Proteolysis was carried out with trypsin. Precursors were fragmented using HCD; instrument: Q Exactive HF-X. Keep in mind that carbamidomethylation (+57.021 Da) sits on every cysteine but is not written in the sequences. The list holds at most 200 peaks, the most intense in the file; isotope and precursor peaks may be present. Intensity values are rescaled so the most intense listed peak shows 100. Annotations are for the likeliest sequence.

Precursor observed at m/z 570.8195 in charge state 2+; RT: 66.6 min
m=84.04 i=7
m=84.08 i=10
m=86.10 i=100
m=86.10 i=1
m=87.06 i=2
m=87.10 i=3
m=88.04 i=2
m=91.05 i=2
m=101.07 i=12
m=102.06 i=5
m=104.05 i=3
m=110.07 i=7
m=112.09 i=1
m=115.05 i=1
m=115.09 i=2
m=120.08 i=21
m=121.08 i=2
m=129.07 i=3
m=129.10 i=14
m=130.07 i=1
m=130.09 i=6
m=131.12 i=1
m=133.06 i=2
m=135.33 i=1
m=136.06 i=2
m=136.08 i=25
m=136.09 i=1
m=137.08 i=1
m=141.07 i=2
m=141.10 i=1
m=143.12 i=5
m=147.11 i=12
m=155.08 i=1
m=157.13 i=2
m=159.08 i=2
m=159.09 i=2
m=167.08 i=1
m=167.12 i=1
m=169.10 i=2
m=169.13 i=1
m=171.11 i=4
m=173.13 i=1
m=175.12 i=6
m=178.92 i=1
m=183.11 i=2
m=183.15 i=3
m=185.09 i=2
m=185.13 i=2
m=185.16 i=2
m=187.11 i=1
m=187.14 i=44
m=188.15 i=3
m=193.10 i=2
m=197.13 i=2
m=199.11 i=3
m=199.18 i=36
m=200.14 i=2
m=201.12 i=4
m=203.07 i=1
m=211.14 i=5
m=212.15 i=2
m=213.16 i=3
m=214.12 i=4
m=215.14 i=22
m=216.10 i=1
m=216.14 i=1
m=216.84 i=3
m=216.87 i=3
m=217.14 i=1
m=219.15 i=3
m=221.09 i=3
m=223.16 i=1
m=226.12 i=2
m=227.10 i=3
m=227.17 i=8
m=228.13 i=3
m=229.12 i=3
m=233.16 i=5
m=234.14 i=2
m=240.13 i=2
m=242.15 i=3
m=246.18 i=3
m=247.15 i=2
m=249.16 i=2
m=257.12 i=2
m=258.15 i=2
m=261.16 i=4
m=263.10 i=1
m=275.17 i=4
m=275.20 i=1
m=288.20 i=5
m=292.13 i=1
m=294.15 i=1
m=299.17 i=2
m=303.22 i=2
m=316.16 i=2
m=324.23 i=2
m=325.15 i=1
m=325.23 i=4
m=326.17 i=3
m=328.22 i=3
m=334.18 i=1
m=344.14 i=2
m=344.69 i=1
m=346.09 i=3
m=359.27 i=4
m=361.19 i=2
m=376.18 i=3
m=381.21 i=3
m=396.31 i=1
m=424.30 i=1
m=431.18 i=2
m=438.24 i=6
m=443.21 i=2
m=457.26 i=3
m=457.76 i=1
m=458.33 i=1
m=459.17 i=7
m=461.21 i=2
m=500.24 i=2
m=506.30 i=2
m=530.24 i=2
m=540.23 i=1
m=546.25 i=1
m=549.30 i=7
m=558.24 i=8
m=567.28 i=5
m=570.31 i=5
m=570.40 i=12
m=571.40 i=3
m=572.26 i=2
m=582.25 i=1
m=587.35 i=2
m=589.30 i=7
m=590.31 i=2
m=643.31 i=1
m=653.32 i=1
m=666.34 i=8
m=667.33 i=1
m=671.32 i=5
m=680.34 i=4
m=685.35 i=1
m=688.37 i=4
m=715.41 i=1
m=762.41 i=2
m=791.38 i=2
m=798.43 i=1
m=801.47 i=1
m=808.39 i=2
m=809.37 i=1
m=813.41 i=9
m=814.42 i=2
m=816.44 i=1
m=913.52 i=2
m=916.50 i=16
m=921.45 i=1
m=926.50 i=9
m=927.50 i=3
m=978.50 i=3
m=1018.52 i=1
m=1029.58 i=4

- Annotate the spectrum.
  147.11	y1
275.17	y2
438.24	y3
567.28	y4
666.34	y5
813.41	y6
926.50	y7
215.14	b2
328.22	b3
129.10	y1-H2O
130.09	y1-NH3
258.15	y2-NH3
197.13	b2-H2O
187.14	a2
199.18	int LL-CO
201.12	int VE-CO
219.15	int FV-CO
227.17	int LL
229.12	int VE
233.16	int LF-CO
247.15	int FV
261.16	int LF
292.13	int YQ
376.18	int FVE
84.04	imm. E-H2O
84.08	imm. K-NH3
86.10	imm. L/I
101.07	imm. Q
102.06	imm. E
120.08	imm. F
136.08	imm. Y
87.10	imm. L/I 13C
121.08	imm. F 13C
137.08	imm. Y 13C
188.15	a2 13C
216.14	b2 13C
814.42	y6 13C
927.50	y7 13C

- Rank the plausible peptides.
  TLLFVEYQK (confidence 99%)

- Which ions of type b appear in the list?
  b2 and b3.

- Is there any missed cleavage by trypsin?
  Zero missed sites.

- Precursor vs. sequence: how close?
  theoretical_mz=570.8186; error=+1.6 ppm.

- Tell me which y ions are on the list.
  y1, y2, y3, y4, y5, y6 and y7.